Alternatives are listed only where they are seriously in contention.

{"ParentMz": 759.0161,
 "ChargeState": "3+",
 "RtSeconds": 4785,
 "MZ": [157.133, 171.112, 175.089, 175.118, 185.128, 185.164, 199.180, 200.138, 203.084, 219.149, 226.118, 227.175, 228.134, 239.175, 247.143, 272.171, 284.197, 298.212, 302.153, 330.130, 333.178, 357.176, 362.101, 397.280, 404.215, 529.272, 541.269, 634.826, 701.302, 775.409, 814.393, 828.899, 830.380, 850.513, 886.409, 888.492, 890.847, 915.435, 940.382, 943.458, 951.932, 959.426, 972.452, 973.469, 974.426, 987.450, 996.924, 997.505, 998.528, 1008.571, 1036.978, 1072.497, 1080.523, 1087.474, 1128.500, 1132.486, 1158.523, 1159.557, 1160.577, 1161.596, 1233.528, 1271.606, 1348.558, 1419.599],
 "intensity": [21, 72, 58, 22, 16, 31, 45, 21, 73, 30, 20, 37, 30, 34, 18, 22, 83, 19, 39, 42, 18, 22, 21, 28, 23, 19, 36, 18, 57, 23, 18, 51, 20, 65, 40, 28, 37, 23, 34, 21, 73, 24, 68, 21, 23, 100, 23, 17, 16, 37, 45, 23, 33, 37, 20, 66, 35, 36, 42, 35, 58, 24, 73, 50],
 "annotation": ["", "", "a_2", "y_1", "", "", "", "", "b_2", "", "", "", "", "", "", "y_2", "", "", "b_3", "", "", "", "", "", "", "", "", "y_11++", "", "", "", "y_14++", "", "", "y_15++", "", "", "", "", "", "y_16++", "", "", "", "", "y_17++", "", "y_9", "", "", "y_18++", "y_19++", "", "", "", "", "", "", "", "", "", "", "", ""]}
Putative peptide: MAVAMDLC[+57.0215]DRDSPFGSIHPR
Match probability: 99%
Modified residues: carbamidomethylation on C8
Calculated monoisotopic mass: 2274.0344 Da
Mass error: -3.5 ppm
Bonds covered: 10 of 19
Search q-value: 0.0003
Species: Homo sapiens
Cleavage: one end was not made by the enzyme

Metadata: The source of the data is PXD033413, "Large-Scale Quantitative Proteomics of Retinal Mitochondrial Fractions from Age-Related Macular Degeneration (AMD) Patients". Species sampled: Homo sapiens. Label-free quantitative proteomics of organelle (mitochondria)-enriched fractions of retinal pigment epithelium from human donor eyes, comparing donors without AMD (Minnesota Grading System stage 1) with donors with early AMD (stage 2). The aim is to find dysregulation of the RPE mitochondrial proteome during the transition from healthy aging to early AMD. Conditions of this sample: material: retinal pigment epithelium, organelle-enriched fraction; clinical group: no AMD (Minnesota Grading System stage 1). Proteins were cut into peptides with trypsin. These spectra were measured on Orbitrap Fusion Lumos.